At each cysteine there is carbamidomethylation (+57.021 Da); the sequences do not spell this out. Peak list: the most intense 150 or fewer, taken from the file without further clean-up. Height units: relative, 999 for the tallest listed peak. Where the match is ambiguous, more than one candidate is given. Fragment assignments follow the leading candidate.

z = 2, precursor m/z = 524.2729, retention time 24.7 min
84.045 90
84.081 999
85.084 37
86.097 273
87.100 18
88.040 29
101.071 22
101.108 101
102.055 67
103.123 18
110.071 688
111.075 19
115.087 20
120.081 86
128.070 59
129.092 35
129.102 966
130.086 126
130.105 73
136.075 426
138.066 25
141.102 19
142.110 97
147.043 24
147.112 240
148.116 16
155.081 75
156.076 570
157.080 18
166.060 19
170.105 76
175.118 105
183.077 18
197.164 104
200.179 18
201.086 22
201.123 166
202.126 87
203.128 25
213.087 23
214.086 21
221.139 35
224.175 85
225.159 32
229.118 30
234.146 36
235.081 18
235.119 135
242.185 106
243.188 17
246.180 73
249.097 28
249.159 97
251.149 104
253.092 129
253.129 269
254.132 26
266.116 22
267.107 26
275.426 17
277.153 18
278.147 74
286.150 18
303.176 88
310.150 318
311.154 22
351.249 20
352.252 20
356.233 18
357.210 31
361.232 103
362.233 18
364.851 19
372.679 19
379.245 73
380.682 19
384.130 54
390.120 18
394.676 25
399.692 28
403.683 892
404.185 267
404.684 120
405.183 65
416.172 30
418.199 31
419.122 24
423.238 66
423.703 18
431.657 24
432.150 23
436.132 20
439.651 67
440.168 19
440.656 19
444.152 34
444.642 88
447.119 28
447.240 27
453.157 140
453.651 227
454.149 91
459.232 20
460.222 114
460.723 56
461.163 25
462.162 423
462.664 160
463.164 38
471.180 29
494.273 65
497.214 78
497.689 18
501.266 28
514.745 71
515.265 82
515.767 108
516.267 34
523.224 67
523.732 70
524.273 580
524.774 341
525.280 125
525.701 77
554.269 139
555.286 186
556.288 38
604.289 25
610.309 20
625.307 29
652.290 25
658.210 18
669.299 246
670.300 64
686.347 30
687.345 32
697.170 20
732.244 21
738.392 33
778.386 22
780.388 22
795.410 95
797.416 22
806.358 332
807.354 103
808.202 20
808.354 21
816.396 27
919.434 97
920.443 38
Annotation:
84.08  immonium K-NH3
85.08  immonium K-NH3 13C
86.10  immonium L/I
87.10  immonium L/I 13C
88.04  immonium D
101.11  a1
110.07  immonium H
111.08  immonium H 13C
138.07  y1-H2O
155.08  internal GP
156.08  y1
157.08  y1 13C
224.18  b2-H2O
225.16  b2-NH3
235.12  y2-H2O
242.19  b2
243.19  b2 13C
251.15  internal LH
253.09  internal HD
253.13  y2
254.13  y2 13C
310.15  y3
311.15  y3 13C
351.25  a3
361.23  b3-H2O
362.23  b3-H2O 13C
379.25  b3
384.13  internal HDM
394.68  y7-H2O^2+
403.68  y7^2+
404.19  y7^2+ 13C
404.68  y7^2+ 13C2
405.18  y7^2+ 13C3
423.24  y4
460.22  y8^2+
460.72  y8^2+ 13C
494.27  b4
497.21  internal LHDM
515.27  parent-H2O^2+
515.77  parent-NH3^2+
516.27  parent-NH3^2+ 13C
524.27  parent^2+
524.77  parent^2+ 13C
554.27  y5
625.31  b5
669.30  y6
670.30  y6 13C
738.39  b6
778.39  b7-NH3
795.41  b7
806.36  y7
807.35  y7 13C
808.35  y7 13C2
919.43  y8
920.44  y8 13C
Putative peptide: KLHDMLGPH [99%]
Mods: none
Molecular formula: C46H74N14O12S
Precursor error: -1.8 ppm
Bond coverage: 8 of 8
Protein: Chromodomain-helicase-DNA-binding protein 4 (CHD4, Q14839)
Position in protein: 945-953
Species: Homo sapiens
Neutral mass: 1046.531 Da

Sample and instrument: This one is from Homo sapiens. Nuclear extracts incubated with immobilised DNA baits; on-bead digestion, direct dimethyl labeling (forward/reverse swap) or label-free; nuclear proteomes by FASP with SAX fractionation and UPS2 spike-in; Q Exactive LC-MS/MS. Sample conditions: strain: K562; treatment: none (nuclear proteome); extract: nuclear extract, FASP digest; method: label-free, SAX fractionation; fraction: SAX pH 8. These are HCD spectra.